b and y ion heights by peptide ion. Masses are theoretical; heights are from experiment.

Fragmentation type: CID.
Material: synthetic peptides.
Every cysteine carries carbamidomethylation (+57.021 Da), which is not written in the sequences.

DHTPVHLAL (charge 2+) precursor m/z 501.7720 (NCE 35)
203.139 = 400 y2
227.145 = 200 y4 2+
253.093 = 1700 b2
316.223 = 300 y3
325.205 = 100 y6 2+
344.164 = 1400 b6 2+
354.141 = 1000 b3
400.706 = 3601 b7 2+
436.225 = 10000 b8 2+
444.259 = 1100 y8 2+
453.282 = 300 y4
550.262 = 300 b5
649.403 = 1700 y6
687.321 = 800 b6
750.451 = 1700 y7
800.405 = 300 b7
871.442 = 900 b8

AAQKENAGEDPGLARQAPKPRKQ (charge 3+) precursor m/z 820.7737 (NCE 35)
528.278 = 200 b5
642.321 = 100 b6
713.358 = 200 b7
723.936 = 10000 y13 2+
781.450 = 300 y14 2+
874.482 = 600 y16 2+
910.000 = 400 y17 2+
967.022 = 900 y18 2+
1014.449 = 2400 b10
1015.524 = 1100 b20 2+
1031.543 = 1100 y19 2+
1095.591 = 400 y20 2+

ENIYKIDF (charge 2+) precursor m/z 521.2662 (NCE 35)
166.086 = 6074 y1
244.093 = 1519 b2
281.113 = 5571 y2
324.671 = 253 b5 2+
343.181 = 506 y5 2+
357.177 = 2913 b3
381.213 = 633 b6 2+
394.197 = 1646 y3
399.723 = 1898 y6 2+
438.727 = 4177 b7 2+
456.745 = 1140 y7 2+
648.335 = 380 b5
685.356 = 10000 y5
761.419 = 1013 b6
798.440 = 2405 y6
876.446 = 3796 b7
912.483 = 253 y7

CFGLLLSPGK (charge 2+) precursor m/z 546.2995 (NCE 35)
204.134 = 439 y2
301.187 = 4065 y3
308.106 = 2087 b2
365.128 = 3076 b3
388.219 = 7471 y4
466.284 = 110 y9 2+
478.212 = 2527 b4
501.303 = 4834 y5
591.296 = 2417 b5
614.387 = 6812 y6
704.380 = 3955 b6
727.471 = 1428 y7
784.493 = 10000 y8
791.412 = 1978 b7
888.465 = 110 b8
931.561 = 330 y9
945.486 = 220 b9

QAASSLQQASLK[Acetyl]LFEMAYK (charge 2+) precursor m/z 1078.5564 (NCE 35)
310.176 = 300 y2
358.172 = 100 b4
381.213 = 1500 y3
445.204 = 100 b5
512.254 = 3201 y4
558.288 = 900 b6
628.336 = 200 b12 2+
636.339 = 300 y10 2+
641.296 = 3899 y5
671.857 = 400 y11 2+
684.878 = 600 b13 2+
686.347 = 1200 b7
735.887 = 300 y12 2+
758.412 = 600 b14 2+
788.365 = 6099 y6
799.916 = 600 y13 2+
814.405 = 1400 b8
822.933 = 300 b15 2+
856.458 = 500 y14 2+
885.442 = 2400 b9
888.453 = 700 b16 2+
899.974 = 100 y15 2+
901.449 = 7900 y7
923.972 = 1500 b17 2+
943.490 = 4900 y16 2+
972.474 = 1200 b10
979.009 = 2400 y17 2+
1005.504 = 600 b18 2+
1014.527 = 1600 y18 2+
1071.554 = 4500 y8
1085.559 = 200 b11
1184.638 = 2500 y9
1255.664 = 1400 b12
1271.670 = 10000 y10
1342.708 = 6802 y11
1368.748 = 1400 b13
1470.766 = 5298 y12
1515.817 = 1100 b14
1598.825 = 3701 y13
1644.859 = 800 b15
1711.909 = 1000 y14
1775.900 = 300 b16
1798.941 = 700 y15
1846.937 = 400 b17
1885.973 = 600 y16

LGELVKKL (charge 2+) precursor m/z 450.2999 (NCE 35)
132.102 = 300 y1
171.113 = 1300 b2
260.197 = 1500 y2
300.155 = 2500 b3
300.726 = 300 y5 2+
365.247 = 1700 y6 2+
384.753 = 2600 b7 2+
388.292 = 1700 y3
393.758 = 10000 y7 2+
413.239 = 1300 b4
487.360 = 2300 y4
512.308 = 1100 b5
600.444 = 2200 y5
640.403 = 500 b6
729.487 = 1000 y6
768.498 = 1801 b7
786.508 = 3401 y7

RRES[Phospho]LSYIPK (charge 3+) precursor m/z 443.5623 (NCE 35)
147.113 = 1000 y1
157.108 = 500 b2 2+
221.630 = 600 b3 2+
244.166 = 7700 y2
260.660 = 600 y4 2+
304.176 = 400 y5 2+
305.129 = 1400 b4 2+
313.210 = 3799 b2
357.250 = 1000 y3
360.718 = 300 y6 2+
361.671 = 500 b5 2+
405.187 = 10000 b6 2+
444.217 = 100 y7 2+
486.719 = 3401 b7 2+
508.739 = 200 y8 2+
520.313 = 2600 y4
543.261 = 9902 b8 2+
586.789 = 600 y9 2+
591.787 = 800 b9 2+
607.345 = 1500 y5
609.250 = 300 b4
720.429 = 1000 y6
722.335 = 700 b5
887.427 = 100 y7
972.430 = 500 b7
1085.514 = 100 b8

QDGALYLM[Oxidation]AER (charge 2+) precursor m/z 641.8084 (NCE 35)
244.093 = 800 b2
301.114 = 200 b3
304.162 = 400 y2
372.151 = 800 b4
375.199 = 1200 y3
399.694 = 100 y6 2+
456.236 = 500 y7 2+
485.235 = 800 b5
520.266 = 300 y9 2+
522.234 = 2900 y4
577.779 = 300 y10 2+
635.318 = 4399 y5
648.299 = 200 b6
761.383 = 500 b7
798.381 = 10000 y6
908.418 = 300 b8
911.466 = 3999 y7
979.455 = 200 b9
982.503 = 300 y8
1039.524 = 2000 y9
1108.498 = 600 b10
1154.551 = 200 y10

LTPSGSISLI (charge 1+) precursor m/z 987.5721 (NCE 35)
543.277 = 300 b6
656.361 = 1100 b7
743.393 = 700 b8
773.440 = 10000 y8
856.477 = 3701 b9
874.488 = 200 y9

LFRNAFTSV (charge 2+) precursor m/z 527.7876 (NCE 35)
205.118 = 3889 y2
261.160 = 444 b2
301.674 = 222 b5 2+
306.166 = 1777 y3
375.208 = 111 b6 2+
397.711 = 555 y7 2+
417.261 = 1555 b3
425.732 = 1000 b7 2+
453.234 = 1333 y4
469.248 = 10000 b8 2+
471.246 = 555 y8 2+
602.341 = 2111 b5
638.314 = 555 y6
749.409 = 6001 b6
794.416 = 1333 y7
850.457 = 7778 b7
937.489 = 2111 b8
941.484 = 222 y8

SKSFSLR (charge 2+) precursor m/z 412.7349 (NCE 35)
175.119 = 200 y1
216.134 = 2500 b2
288.203 = 100 y2
303.166 = 400 b3
369.219 = 600 y6 2+
375.235 = 600 y3
450.235 = 200 b4
522.303 = 1700 y4
609.336 = 10000 y5
650.351 = 100 b6

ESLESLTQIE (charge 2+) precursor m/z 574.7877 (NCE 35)
261.145 = 1899 y2
330.166 = 200 b3
389.203 = 1100 y3
459.209 = 1500 b4
490.251 = 10000 y4
546.241 = 500 b5
603.335 = 600 y5
659.325 = 7402 b6
690.367 = 2100 y6
760.372 = 1000 b7
819.409 = 300 y7
888.431 = 2800 b8
1001.515 = 3201 b9